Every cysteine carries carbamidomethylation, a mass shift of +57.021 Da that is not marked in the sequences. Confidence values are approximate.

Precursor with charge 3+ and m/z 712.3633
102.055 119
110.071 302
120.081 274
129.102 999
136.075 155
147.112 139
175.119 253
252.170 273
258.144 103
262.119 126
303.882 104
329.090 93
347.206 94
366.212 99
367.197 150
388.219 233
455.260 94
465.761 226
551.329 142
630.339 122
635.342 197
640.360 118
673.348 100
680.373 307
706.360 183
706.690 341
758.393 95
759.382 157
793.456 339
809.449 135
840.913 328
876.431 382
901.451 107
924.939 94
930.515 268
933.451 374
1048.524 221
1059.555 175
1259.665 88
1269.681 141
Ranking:
  (+27.99)-LKNAYEESLEHLETFKR (confidence 0.90)
Formula: C95H147N25O31
Calculated mass: 2134.0695 Da
Explained intensity: 64%
Backbone bonds with an ion: 11 of 16
Measured neutral mass: 2134.068 Da
Order not shown by the fragments: L1-K2, S8-L9, T14-K16
Peaks accounted for:
  876.431 y14++
  933.451 y15++
  706.690 prec-NH3+++
  793.456 y6
  840.913 y13++
  680.373 y5
  110.071 immonium H
  120.081 immonium F
  252.170 b2-H2O
  930.515 y7
  175.119 y1
  465.761 y7++
  706.360 prec-H2O+++
  1059.555 y8
  759.382 y12++
  136.075 immonium Y
  367.197 b3-NH3
  551.329 y4
  630.339 y10++
  102.055 immonium E
  366.212 b3-H2O
  455.260 b4
  924.939 y15-NH3++
  1259.665 y10

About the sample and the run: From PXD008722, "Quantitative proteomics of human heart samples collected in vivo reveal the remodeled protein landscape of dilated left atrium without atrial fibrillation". Sample from Homo sapiens. Recorded for this sample: material: right atrium biopsy; clinical group: mitral valve regurgitation; fraction: 9. Digest: trypsin. MS2 spectra: HCD, acquired on Q Exactive.